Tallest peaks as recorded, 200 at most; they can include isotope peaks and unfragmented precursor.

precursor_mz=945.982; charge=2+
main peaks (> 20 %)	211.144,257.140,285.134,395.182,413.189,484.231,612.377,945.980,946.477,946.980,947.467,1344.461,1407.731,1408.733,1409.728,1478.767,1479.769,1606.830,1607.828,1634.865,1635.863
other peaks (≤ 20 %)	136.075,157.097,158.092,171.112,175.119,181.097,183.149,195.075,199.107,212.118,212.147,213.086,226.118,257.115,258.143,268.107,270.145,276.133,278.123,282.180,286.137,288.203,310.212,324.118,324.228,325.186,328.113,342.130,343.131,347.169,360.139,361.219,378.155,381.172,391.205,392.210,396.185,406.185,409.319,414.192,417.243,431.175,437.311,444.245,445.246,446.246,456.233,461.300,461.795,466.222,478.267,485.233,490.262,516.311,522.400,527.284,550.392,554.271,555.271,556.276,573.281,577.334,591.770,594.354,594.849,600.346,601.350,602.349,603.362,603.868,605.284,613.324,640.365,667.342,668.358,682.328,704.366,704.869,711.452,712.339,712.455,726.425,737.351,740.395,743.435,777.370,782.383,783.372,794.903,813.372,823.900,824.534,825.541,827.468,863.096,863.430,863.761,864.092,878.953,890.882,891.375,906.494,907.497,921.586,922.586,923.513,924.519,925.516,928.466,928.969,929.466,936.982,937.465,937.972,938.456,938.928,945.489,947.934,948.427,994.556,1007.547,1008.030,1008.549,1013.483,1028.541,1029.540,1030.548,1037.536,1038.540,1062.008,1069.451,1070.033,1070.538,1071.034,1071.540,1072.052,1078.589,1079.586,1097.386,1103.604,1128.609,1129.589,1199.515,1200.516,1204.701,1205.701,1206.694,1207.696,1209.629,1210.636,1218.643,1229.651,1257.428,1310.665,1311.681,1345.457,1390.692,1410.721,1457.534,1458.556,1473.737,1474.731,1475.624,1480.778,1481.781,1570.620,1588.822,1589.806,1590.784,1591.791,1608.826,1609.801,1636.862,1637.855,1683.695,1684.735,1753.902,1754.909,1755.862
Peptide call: HFQAPTMATYQVVELR
Probability correct: 0.99
Molecular formula: C85H131N23O24S | Bond coverage: 14 of 15 | Protein: SUN domain-containing protein 2 (SUN2, Q9UH99) | Location: 678-693 | Neutral mass: 1889.949 Da | Order not fixed by the main ion series: Q11-V12
Marked peaks: 136.075 is immonium Y, 158.092 is y1-17, 171.112 is internal PT-28, 175.119 is y1, 181.097 is internal PT-18, 199.107 is internal PT, 257.140 is a2, 258.143 is a2 isotope, 270.145 is internal APT, 276.133 is internal FQ, 285.134 is b2, 286.137 is b2 isotope, 288.203 is y2, 347.169 is internal FQA, 395.182 is b3-18, 396.185 is b3-18 isotope, 413.189 is b3, 414.192 is b3 isotope, 417.243 is y3, 456.233 is a4, 466.222 is b4-18, 484.231 is b4, 485.233 is b4 isotope, 490.262 is internal YQVV, 516.311 is y4, 682.328 is b6, 704.366 is y12^2, 704.869 is y12^2 isotope, 726.425 is y6-17, 743.435 is y6, 794.903 is y14-18^2, 813.372 is b7, 906.494 is y7, 907.497 is y7 isotope, 936.982 is p-18^2, 937.465 is p-17^2, 937.972 is p-17^2 isotope, 945.980 is p^2, 946.477 is p^2 isotope, 946.980 is p^2 2nd isotope, 1007.547 is y8, 1008.549 is y8 isotope, 1078.589 is y9, 1079.586 is y9 isotope, 1209.629 is y10, 1210.636 is y10 isotope, 1310.665 is y11, 1390.692 is y12-17, 1407.731 is y12, 1408.733 is y12 isotope, 1409.728 is y12 2nd isotope, 1410.721 is y12 3rd isotope, 1474.731 is b13, 1478.767 is y13, 1479.769 is y13 isotope, 1480.778 is y13 2nd isotope, 1481.781 is y13 3rd isotope, 1588.822 is y14-18, 1589.806 is y14-17, 1606.830 is y14, 1607.828 is y14 isotope, 1608.826 is y14 2nd isotope, 1753.902 is y15, 1754.909 is y15 isotope

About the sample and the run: In terms of species, the sample is from Homo sapiens. Experimental condition: material: peripheral blood mononuclear cell nuclear extract; treatment: none (nuclear proteome); extract: nuclear extract, FASP digest; method: label-free, SAX fractionation; fraction: SAX pH 11. The method of fragmentation was HCD.